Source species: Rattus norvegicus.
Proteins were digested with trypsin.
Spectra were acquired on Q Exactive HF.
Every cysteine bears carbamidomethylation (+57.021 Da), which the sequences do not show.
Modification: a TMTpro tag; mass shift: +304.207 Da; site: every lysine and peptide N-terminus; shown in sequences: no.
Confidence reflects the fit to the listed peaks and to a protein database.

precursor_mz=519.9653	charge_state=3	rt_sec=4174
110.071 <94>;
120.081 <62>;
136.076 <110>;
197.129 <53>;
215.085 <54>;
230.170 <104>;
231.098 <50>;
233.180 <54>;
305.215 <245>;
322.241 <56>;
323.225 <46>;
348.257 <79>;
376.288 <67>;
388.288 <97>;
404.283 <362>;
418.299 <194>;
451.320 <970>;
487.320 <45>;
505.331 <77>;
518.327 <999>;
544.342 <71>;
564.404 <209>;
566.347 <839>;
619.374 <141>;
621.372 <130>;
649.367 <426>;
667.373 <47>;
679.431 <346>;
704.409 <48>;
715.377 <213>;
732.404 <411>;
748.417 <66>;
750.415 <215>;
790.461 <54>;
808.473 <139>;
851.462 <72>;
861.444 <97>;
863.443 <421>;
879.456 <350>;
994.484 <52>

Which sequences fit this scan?
VNMTELDK
How sure: almost certain, 99%

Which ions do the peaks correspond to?
m/z 451.320: y1
m/z 566.347: y2
m/z 679.431: y3
m/z 808.473: y4
m/z 404.283: b1
m/z 518.327: b2
m/z 649.367: b3
m/z 750.415: b4
m/z 879.456: b5
m/z 790.461: y4-H2O
m/z 732.404: b4-H2O
m/z 861.444: b5-H2O
m/z 376.288: a1
m/z 621.372: a3
m/z 851.462: a5
m/z 231.098: int TE
m/z 305.215: intact tag

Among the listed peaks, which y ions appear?
y1, y2, y3 and y4.